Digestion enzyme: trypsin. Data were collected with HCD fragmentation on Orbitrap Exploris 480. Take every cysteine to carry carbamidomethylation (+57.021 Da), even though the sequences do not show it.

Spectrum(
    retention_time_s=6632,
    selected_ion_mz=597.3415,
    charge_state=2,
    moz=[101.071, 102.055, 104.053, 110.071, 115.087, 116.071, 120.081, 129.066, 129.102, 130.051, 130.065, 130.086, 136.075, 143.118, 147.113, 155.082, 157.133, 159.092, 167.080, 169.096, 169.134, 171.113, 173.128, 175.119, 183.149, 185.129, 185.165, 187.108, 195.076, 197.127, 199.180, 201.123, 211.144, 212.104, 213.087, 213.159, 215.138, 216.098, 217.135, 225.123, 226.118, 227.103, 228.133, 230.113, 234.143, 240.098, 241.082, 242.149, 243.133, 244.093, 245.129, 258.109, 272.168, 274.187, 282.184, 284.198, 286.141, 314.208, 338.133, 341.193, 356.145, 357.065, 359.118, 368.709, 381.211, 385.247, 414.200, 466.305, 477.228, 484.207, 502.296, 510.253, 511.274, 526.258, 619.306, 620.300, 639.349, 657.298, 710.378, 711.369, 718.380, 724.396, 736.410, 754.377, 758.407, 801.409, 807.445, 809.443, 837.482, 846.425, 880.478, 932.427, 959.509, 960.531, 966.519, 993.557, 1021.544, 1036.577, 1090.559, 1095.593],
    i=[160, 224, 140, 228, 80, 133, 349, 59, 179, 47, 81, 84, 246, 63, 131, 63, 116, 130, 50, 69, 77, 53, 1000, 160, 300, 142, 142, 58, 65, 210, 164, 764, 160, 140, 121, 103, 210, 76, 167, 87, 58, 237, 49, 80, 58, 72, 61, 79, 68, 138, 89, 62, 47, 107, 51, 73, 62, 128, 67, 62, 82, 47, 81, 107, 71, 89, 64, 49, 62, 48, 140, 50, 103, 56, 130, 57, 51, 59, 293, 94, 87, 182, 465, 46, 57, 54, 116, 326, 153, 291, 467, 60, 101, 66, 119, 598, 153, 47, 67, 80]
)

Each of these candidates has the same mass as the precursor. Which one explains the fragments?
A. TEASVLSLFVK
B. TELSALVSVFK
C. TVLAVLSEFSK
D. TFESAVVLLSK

Pick C, TVLAVLSEFSK.

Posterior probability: 99%
Assignments: 102.055 imm(E) | 120.081 imm(F) | 129.102 y(1)-H2O | 130.086 y(1)-NH3 | 147.113 y(1) | 173.128 a(2) | 201.123 b(2) | 234.143 y(2) | 284.198 internal VLA | 314.208 b(3) | 381.211 y(3) | 385.247 b(4) | 466.305 b(5)-H2O | 510.253 y(4) | 710.378 y(6) | 809.443 y(7) | 880.478 y(8) | 960.531 b(9) | 993.557 y(9)